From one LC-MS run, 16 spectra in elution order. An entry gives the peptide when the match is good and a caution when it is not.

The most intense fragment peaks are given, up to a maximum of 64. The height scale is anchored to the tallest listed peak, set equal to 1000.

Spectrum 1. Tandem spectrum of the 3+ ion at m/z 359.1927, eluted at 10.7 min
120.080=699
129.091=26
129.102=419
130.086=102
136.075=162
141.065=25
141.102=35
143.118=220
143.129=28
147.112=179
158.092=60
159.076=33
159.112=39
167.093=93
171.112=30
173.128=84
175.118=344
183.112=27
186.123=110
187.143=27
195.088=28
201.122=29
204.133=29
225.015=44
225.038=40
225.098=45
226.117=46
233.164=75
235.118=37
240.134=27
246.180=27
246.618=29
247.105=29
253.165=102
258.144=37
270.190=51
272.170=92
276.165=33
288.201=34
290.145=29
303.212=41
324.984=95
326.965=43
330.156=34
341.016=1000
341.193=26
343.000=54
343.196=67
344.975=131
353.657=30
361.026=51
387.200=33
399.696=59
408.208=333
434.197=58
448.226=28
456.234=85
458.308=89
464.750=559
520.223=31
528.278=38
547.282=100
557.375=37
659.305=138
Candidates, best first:
#1 FIRPQSD(+57.02)R, probability 0.60
#2 other, probability 0.40
Matched peaks: 120.08 -> immonium F; 158.09 -> y1-NH3; 175.12 -> y1; 233.16 -> a2; 330.16 -> y5 2+; 399.70 -> y6-NH3 2+; 408.21 -> y6 2+; 434.20 -> y3; 456.23 -> y7-NH3 2+; 464.75 -> y7 2+; 659.31 -> y5

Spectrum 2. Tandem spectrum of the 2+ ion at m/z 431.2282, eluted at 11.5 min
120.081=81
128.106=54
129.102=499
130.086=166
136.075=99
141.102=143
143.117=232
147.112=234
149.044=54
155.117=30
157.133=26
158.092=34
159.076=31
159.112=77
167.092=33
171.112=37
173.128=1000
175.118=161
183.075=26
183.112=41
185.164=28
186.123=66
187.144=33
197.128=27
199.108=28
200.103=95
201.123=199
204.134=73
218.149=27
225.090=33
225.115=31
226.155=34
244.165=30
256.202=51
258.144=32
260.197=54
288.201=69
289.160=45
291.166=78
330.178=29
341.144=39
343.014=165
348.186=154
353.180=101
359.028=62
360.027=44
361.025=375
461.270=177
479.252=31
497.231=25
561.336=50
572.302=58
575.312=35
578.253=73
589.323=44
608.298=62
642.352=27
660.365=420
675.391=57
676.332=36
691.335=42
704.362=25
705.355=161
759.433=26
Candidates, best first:
#1 (+27.99)-KPENFAK, probability 0.80
#2 K(+27.99)PENFAK, probability 0.05
Matched peaks for the first candidate: 120.08 -> immonium F; 129.10 -> a1; 130.09 -> y1-NH3; 147.11 -> y1; 201.12 -> y2-NH3; 218.15 -> y2; 226.16 -> a2; 341.14 -> int. PEN; 348.19 -> y3-NH3; 353.18 -> y6 2+; 479.25 -> y4; 497.23 -> b4; 608.30 -> y5; 705.36 -> y6

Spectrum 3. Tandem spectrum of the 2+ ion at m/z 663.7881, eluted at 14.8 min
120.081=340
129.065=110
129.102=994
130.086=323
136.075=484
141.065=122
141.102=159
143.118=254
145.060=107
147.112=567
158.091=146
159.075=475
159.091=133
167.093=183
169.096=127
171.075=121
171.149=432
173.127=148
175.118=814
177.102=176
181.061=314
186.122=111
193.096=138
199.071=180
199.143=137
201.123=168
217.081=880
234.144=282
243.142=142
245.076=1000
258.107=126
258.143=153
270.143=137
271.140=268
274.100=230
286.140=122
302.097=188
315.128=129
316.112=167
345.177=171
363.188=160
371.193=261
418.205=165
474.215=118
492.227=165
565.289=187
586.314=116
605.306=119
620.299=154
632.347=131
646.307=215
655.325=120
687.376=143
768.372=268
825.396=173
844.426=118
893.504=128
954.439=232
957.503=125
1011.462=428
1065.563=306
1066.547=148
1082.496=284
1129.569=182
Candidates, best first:
#1 DEAGE(+57.02)YLEESK, probability 0.75
#2 other, probability 0.25
Matched peaks: 129.10 -> y1-H2O; 130.09 -> y1-NH3; 136.08 -> immonium Y; 147.11 -> y1; 217.08 -> a2; 234.14 -> y2; 245.08 -> b2; 258.11 -> int. EAG; 315.13 -> int. AGE(+57.02); 316.11 -> b3; 345.18 -> y3-H2O; 363.19 -> y3; 474.22 -> y4-H2O; 492.23 -> y4; 605.31 -> y5; 768.37 -> y6; 954.44 -> y7; 1011.46 -> y8; 1082.50 -> y9

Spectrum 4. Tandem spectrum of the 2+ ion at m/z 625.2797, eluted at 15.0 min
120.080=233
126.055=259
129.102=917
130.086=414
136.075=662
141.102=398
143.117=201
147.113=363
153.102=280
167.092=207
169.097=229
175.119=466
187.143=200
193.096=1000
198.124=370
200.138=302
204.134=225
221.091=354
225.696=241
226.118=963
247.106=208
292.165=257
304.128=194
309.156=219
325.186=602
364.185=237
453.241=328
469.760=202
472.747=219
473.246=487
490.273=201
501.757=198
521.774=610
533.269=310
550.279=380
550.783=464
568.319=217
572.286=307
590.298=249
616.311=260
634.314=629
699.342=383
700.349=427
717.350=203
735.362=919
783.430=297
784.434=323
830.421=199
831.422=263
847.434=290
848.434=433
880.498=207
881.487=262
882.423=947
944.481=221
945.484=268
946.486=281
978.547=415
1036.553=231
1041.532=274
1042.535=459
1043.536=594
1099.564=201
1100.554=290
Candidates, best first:
#1 GYM(+15.99)FTTTAE(+57.02)R, probability 0.70
#2 other, probability 0.30
Matched peaks: 120.08 -> immonium F; 136.08 -> immonium Y; 175.12 -> y1; 193.10 -> a2; 221.09 -> b2; 304.13 -> b3-CH4SO; 533.27 -> y4; 616.31 -> y5-H2O; 634.31 -> y5; 717.35 -> y6-H2O; 735.36 -> y6; 882.42 -> y7

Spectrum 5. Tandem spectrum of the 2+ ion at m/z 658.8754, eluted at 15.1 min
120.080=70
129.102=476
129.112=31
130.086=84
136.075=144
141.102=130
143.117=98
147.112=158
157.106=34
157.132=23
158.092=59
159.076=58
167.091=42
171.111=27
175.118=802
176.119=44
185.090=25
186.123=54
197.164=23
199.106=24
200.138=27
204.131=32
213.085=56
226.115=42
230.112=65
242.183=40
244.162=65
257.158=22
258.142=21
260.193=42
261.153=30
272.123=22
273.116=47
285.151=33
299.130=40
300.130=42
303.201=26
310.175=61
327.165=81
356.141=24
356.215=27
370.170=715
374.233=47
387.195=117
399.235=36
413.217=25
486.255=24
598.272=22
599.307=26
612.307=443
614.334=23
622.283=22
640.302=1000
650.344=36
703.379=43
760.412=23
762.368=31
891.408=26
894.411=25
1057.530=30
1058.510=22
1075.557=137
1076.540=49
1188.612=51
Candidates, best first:
#1 KLSE(+57.02)VTVENLK, probability 0.35
#2 other, probability 0.65
Matched peaks: 129.10 -> y1-H2O; 130.09 -> y1-NH3; 147.11 -> y1; 242.18 -> b2; 260.19 -> y2; 374.23 -> y3; 486.26 -> y4-NH3; 614.33 -> b5; 650.34 -> prec-NH3 2+; 703.38 -> y6; 1057.53 -> b9; 1058.51 -> y9-NH3; 1075.56 -> y9; 1188.61 -> y10

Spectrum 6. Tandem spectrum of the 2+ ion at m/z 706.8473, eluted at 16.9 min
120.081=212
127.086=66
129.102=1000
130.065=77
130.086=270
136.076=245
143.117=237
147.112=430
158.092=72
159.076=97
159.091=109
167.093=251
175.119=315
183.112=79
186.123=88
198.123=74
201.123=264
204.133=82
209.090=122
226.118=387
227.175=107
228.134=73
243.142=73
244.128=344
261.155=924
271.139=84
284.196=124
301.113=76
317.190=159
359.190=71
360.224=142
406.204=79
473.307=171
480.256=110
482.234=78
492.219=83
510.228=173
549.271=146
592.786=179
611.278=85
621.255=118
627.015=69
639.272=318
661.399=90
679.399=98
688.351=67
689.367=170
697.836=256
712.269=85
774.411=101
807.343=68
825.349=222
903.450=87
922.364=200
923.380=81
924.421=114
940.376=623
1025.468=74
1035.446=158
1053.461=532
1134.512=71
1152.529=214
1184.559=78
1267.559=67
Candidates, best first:
#1 EVSH(+57.02)EWDLVNK, probability 0.75
#2 other, probability 0.25
Matched peaks: 129.10 -> y1-H2O; 130.09 -> y1-NH3; 147.11 -> y1; 159.09 -> immonium W; 201.12 -> a2; 244.13 -> y2-NH3; 261.16 -> y2; 360.22 -> y3; 473.31 -> y4; 482.23 -> a4; 492.22 -> b4-H2O; 510.23 -> b4; 549.27 -> y8 2+; 592.79 -> y9 2+; 611.28 -> a5; 621.26 -> b5-H2O; 639.27 -> b5; 697.84 -> prec-H2O 2+; 774.41 -> y6; 807.34 -> b6-H2O; 825.35 -> b6; 903.45 -> y7; 922.36 -> b7-H2O; 940.38 -> b7; 1025.47 -> a8; 1035.45 -> b8-H2O; 1053.46 -> b8; 1134.51 -> b9-H2O; 1152.53 -> b9; 1184.56 -> y9

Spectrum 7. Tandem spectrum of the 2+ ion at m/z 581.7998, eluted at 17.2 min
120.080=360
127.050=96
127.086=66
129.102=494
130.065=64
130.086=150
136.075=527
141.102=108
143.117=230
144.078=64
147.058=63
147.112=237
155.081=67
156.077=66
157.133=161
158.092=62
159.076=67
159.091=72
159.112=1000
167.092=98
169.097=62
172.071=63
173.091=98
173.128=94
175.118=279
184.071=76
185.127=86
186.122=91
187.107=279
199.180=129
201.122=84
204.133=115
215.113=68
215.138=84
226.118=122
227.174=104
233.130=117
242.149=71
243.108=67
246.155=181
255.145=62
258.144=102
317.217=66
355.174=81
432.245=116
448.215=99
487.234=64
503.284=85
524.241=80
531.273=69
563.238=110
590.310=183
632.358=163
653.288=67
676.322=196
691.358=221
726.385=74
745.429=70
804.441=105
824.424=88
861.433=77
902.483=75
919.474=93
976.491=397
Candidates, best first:
#1 SVGDLTSAD(+57.02)LK, probability 0.45
#2 other, probability 0.55
Matched peaks: 129.10 -> y1-H2O; 130.09 -> y1-NH3; 147.11 -> y1; 159.11 -> a2; 169.10 -> b2-H2O; 187.11 -> b2; 226.12 -> b3-H2O; 432.25 -> y3; 503.28 -> y4; 590.31 -> y5; 691.36 -> y6; 804.44 -> y7; 919.47 -> y8; 976.49 -> y9

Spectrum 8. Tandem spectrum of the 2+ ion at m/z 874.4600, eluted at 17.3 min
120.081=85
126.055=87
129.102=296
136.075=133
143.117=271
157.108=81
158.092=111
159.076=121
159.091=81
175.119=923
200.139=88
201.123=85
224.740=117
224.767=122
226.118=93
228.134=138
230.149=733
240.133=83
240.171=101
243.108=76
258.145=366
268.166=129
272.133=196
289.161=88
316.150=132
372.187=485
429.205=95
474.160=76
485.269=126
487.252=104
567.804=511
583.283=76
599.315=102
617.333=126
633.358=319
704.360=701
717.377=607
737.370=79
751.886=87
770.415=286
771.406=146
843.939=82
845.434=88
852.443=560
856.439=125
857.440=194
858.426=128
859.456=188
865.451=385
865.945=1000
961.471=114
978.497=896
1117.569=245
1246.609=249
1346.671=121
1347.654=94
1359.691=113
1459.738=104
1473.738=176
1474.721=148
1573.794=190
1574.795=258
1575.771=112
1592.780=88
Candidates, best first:
#1 (+57.02)-SLNIERPTYTNLNR, probability 0.75
#2 other, probability 0.25
Matched peaks: 136.08 -> immonium Y; 157.11 -> y1-H2O; 158.09 -> y1-NH3; 175.12 -> y1; 200.14 -> int. LN-CO; 228.13 -> int. LN; 230.15 -> a2; 240.13 -> b2-H2O; 258.15 -> b2; 272.13 -> y2-NH3; 289.16 -> y2; 372.19 -> b3; 485.27 -> b4; 567.80 -> y9 2+; 617.33 -> y5; 737.37 -> y12-NH3 2+; 770.42 -> b6; 865.45 -> prec-H2O 2+; 865.95 -> prec-NH3 2+; 961.47 -> y8-NH3; 978.50 -> y8; 1117.57 -> y9-NH3; 1246.61 -> y10-NH3; 1346.67 -> b11; 1359.69 -> y11-NH3; 1459.74 -> b12; 1473.74 -> y12-NH3; 1573.79 -> b13; 1574.80 -> b13 iso1

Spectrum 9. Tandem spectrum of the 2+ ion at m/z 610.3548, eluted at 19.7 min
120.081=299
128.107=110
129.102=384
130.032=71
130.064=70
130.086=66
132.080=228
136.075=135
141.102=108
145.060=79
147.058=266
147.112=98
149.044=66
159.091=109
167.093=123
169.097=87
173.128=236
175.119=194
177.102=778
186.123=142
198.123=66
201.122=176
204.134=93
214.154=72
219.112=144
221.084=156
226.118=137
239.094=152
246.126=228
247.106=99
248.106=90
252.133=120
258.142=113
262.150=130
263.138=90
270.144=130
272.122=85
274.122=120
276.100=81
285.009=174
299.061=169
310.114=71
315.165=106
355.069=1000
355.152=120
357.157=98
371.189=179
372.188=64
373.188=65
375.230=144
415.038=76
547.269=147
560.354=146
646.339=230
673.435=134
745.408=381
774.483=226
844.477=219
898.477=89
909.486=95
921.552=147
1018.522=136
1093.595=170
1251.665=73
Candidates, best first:
#1 GKE(+57.02)FLSIIQK, probability 0.30
#2 other, probability 0.70
Matched peaks: 120.08 -> immonium F; 129.10 -> y1-H2O; 130.09 -> y1-NH3; 147.11 -> y1; 169.10 -> b2-NH3; 186.12 -> b2; 258.14 -> y2-NH3; 372.19 -> b3

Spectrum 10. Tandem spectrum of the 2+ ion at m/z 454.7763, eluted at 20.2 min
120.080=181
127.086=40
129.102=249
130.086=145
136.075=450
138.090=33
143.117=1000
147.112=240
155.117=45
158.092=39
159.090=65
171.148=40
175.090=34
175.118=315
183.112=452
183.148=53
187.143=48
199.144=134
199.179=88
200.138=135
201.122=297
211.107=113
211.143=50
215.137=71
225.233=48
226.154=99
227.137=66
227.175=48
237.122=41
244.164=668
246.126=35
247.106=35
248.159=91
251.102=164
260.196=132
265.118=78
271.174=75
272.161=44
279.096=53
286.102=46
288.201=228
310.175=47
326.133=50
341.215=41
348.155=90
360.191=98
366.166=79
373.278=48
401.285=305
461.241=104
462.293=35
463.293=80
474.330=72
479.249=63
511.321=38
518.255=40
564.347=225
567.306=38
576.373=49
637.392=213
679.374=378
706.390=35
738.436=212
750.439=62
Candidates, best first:
#1 (+57.02)-ITYTLIK, probability 0.85
#2 other, probability 0.15
Matched peaks: 129.10 -> y1-H2O; 130.09 -> y1-NH3; 136.08 -> immonium Y; 143.12 -> a1; 147.11 -> y1; 244.16 -> a2; 260.20 -> y2; 272.16 -> b2; 348.16 -> int. TYT-H2O; 366.17 -> int. TYT; 373.28 -> y3; 474.33 -> y4; 479.25 -> int. TYTL; 518.26 -> b4-H2O; 637.39 -> y5; 738.44 -> y6

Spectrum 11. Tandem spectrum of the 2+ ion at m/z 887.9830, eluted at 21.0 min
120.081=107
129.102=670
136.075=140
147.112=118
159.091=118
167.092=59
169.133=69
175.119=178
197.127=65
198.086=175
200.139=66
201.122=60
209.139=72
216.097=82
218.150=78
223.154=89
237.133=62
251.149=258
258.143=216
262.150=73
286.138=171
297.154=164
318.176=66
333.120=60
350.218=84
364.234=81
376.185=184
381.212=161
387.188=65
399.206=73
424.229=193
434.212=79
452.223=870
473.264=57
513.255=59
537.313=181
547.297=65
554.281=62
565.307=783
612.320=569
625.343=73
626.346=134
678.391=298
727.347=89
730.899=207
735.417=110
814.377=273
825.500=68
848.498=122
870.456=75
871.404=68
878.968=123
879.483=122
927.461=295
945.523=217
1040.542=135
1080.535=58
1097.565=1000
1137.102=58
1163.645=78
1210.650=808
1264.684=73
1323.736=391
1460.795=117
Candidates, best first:
#1 (+57.02)-GTVHLIGLLSDGGVHSR, probability 0.70
#2 other, probability 0.30
Matched peaks: 175.12 -> y1; 198.09 -> b2-H2O; 201.12 -> int. TV; 209.14 -> int. VH-CO; 216.10 -> b2; 223.15 -> int. HL-CO; 237.13 -> int. VH; 251.15 -> int. HL; 262.15 -> y2; 297.15 -> b3-H2O; 350.22 -> int. VHL; 364.23 -> int. HLI; 399.21 -> y3; 424.23 -> a4; 434.21 -> b4-H2O; 452.22 -> b4; 537.31 -> a5; 547.30 -> b5-H2O; 565.31 -> b5; 612.32 -> y6; 678.39 -> b6; 727.35 -> y7; 730.90 -> y14 2+; 735.42 -> b7; 814.38 -> y8; 848.50 -> b8; 878.97 -> prec-H2O 2+; 927.46 -> y9; 1040.54 -> y10; 1080.54 -> y11-NH3; 1097.57 -> y11; 1163.65 -> b11; 1210.65 -> y12; 1323.74 -> y13; 1460.80 -> y14

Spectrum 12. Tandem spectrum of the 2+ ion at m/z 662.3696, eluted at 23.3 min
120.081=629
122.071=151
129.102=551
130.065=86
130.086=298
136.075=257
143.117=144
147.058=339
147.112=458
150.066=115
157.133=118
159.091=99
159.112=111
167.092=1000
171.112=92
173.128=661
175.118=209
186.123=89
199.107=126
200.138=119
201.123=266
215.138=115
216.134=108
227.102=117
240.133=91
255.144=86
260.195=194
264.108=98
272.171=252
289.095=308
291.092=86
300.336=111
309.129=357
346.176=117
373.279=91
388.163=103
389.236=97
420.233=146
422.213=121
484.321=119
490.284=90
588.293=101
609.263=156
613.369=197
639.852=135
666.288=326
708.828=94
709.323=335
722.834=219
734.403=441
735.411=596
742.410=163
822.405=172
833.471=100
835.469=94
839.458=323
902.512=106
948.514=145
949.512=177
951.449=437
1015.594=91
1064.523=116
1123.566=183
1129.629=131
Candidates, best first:
#1 H(+57.02)NITADIELIK, probability 0.50
#2 (+57.02)-HNITADIELIK, probability 0.40
Matched peaks for the first candidate: 129.10 -> y1-H2O; 130.09 -> y1-NH3; 147.11 -> y1; 167.09 -> a1; 260.20 -> y2; 309.13 -> b2; 373.28 -> y3; 422.21 -> b3; 709.32 -> b6; 822.41 -> b7; 902.51 -> y8; 951.45 -> b8; 1015.59 -> y9; 1064.52 -> b9; 1129.63 -> y10

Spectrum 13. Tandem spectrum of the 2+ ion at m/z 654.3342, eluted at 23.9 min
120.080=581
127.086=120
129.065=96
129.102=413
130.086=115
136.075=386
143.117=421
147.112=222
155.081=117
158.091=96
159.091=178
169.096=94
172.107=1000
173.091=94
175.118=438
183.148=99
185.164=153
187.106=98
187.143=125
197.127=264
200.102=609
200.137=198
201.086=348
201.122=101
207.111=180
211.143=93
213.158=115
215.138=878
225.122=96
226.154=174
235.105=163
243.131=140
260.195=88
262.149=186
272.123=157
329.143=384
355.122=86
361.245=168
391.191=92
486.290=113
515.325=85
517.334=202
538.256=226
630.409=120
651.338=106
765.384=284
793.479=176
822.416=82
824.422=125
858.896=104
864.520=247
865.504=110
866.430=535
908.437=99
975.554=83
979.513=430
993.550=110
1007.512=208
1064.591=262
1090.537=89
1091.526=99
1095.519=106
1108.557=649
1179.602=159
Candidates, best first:
#1 (+57.02)-AAELTNLFESR, probability 0.85
#2 other, probability 0.15
Matched peaks: 120.08 -> immonium F; 129.07 -> b1; 158.09 -> y1-NH3; 172.11 -> a2; 173.09 -> int. AE-CO; 175.12 -> y1; 187.14 -> int. LT-CO; 197.13 -> int. LT-H2O; 200.10 -> b2; 201.09 -> int. AE; 215.14 -> int. LT; 225.12 -> int. EL-H2O; 243.13 -> int. EL; 262.15 -> y2; 329.14 -> b3; 391.19 -> y3; 538.26 -> y4; 651.34 -> y5; 765.38 -> y6; 866.43 -> y7; 979.51 -> y8; 1090.54 -> y9-H2O; 1091.53 -> y9-NH3; 1108.56 -> y9; 1179.60 -> y10

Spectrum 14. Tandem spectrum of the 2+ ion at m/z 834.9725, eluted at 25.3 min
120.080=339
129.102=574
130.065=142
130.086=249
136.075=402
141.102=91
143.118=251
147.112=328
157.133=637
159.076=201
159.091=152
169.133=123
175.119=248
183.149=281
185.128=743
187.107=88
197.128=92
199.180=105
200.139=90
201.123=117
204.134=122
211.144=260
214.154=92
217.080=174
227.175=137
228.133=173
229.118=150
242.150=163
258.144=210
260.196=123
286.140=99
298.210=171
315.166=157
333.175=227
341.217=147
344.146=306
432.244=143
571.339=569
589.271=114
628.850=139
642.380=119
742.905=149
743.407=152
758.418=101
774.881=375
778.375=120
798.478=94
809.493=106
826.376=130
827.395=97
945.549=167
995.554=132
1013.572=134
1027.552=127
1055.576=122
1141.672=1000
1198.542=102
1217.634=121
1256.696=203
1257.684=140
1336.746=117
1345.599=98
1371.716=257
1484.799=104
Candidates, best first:
#1 ALLDDPVFRPLVE(+57.02)K, probability 0.75
#2 other, probability 0.25
Matched peaks: 120.08 -> immonium F; 129.10 -> y1-H2O; 130.09 -> y1-NH3; 147.11 -> y1; 157.13 -> a2; 169.13 -> int. PV-CO; 183.15 -> int. PL-CO; 185.13 -> b2; 197.13 -> int. PV; 199.18 -> int. LL-CO; 201.12 -> int. LD-CO; 211.14 -> int. PL; 227.18 -> int. LL; 229.12 -> int. LD; 258.14 -> int. VE(+57.02)-CO; 286.14 -> int. VE(+57.02); 298.21 -> b3; 315.17 -> y2-H2O; 333.18 -> y2; 344.15 -> int. LDD; 432.24 -> y3; 571.34 -> y9 2+; 628.85 -> y10 2+; 642.38 -> y5; 742.91 -> y12 2+; 743.41 -> y12 2+ iso1; 798.48 -> y6; 945.55 -> y7; 1027.55 -> b9; 1141.67 -> y9; 1256.70 -> y10; 1336.75 -> b12; 1371.72 -> y11; 1484.80 -> y12

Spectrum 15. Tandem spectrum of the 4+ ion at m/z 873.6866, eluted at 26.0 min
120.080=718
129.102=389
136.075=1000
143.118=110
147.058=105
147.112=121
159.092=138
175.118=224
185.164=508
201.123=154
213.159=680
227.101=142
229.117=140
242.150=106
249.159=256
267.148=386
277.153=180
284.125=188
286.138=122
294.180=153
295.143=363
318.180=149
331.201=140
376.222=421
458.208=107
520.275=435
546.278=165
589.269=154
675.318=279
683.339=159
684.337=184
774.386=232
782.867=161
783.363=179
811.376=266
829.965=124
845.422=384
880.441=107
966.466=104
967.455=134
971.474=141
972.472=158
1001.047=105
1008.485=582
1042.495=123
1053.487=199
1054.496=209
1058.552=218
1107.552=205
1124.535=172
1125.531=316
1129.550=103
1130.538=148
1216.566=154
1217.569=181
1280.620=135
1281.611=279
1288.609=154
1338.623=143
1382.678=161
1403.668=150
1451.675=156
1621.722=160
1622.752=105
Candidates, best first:
#1 VLYLGAASGTTVSHVSDLVGPEGC(+71.04)VYAVEFSHR, probability 0.40
#2 other, probability 0.60
Matched peaks: 120.08 -> immonium F; 136.08 -> immonium Y; 175.12 -> y1; 185.16 -> a2; 201.12 -> int. TV; 213.16 -> b2; 227.10 -> int. PE; 229.12 -> int. DL; 242.15 -> int. LGA; 249.16 -> int. LY-CO; 277.15 -> int. LY; 284.13 -> int. GPE; 376.22 -> b3; 546.28 -> y4; 675.32 -> y5; 774.39 -> y6; 782.87 -> y13 2+; 783.36 -> y13 2+ iso1; 811.38 -> y14 2+; 845.42 -> y7; 1008.49 -> y8; 1107.55 -> y9; 1281.61 -> y10; 1338.62 -> y11; 1621.72 -> y14

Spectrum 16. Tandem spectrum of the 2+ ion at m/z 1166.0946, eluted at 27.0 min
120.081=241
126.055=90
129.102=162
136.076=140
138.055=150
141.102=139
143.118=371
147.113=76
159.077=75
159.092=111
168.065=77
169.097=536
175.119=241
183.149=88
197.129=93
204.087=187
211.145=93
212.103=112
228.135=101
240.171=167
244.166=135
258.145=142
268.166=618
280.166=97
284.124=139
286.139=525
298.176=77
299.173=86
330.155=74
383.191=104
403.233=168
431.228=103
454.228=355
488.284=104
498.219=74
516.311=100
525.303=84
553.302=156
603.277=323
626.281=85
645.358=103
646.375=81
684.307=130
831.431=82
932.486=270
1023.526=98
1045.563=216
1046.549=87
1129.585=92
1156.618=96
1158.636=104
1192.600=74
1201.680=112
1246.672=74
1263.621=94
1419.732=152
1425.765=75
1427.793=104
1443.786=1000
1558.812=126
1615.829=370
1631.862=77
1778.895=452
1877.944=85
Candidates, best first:
#1 (+57.02)-LDPAVYGDPTSLITWEIVER, probability 0.65
#2 LD(+57.02)PAVYGDPTSLITWEIVER, probability 0.10
#3 other, probability 0.25
Matched peaks for the first candidate: 136.08 -> immonium Y; 141.10 -> int. PA-CO; 143.12 -> a1; 159.09 -> immonium W; 169.10 -> int. PA; 175.12 -> y1; 258.15 -> a2; 268.17 -> int. PAV; 284.12 -> int. DPA; 286.14 -> b2; 383.19 -> b3; 403.23 -> y3; 431.23 -> int. PAVY; 454.23 -> b4; 516.31 -> y4; 525.30 -> a5; 553.30 -> b5; 603.28 -> int. PAVYGD; 645.36 -> y5; 831.43 -> y6; 932.49 -> y7; 1023.53 -> y18 2+; 1045.56 -> y8; 1158.64 -> y9; 1425.77 -> y12-H2O; 1443.79 -> y12; 1558.81 -> y13; 1615.83 -> y14; 1778.90 -> y15; 1877.94 -> y16

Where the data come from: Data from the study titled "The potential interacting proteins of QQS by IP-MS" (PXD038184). The specimen is from Arabidopsis thaliana. Sample details: material: anthers; time: flower stage 12-15; extract: immunoprecipitate. Enzymatic digestion was performed using trypsin. The fragmentation method was HCD, and the measurements were made on LTQ.